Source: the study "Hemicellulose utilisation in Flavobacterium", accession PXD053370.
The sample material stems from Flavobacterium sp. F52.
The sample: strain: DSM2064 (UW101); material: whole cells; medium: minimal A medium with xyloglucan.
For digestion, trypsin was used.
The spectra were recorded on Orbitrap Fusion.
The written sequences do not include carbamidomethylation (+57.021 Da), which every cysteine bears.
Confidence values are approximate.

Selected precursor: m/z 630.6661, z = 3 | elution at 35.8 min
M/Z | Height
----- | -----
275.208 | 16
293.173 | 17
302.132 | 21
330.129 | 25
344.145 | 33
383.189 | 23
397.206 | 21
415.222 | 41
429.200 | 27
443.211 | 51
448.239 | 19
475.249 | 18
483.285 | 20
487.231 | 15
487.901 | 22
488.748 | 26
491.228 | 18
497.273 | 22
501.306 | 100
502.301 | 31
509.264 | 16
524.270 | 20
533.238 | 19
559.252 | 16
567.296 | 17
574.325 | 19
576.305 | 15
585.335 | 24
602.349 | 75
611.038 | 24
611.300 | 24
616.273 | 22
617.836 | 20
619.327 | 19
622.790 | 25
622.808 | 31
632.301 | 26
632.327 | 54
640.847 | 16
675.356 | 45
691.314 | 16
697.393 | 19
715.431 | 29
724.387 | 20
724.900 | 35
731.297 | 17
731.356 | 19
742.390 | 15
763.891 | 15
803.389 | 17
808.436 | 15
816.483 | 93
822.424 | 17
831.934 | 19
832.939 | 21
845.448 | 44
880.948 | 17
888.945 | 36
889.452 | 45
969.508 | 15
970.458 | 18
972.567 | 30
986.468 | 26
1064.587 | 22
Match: LN[+0.9840]DVVNFDGVTLTPEKK
Match confidence: probable
Could also be: none
Mods: deamidation on N2
Precursor error: -0.9 ppm
Explained intensity: 39%
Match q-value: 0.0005
Neutral mass: 1888.976 Da
Assignments: 501.306: y4; 816.483: y7; 602.349: y5; 443.211: b4; 889.452: y16^2 iso1; 888.945: y16^2; 344.145: b3; 972.567: y9; 715.431: y6; 429.200: int(N[+0.9840]DVV); 330.129: int(N[+0.9840]DV); 724.387: y13^2; 483.285: y4-H2O; 524.270: b5-H2O; 617.836: y11^2; 822.424: y15-H2O^2; 803.389: b7; 275.208: y2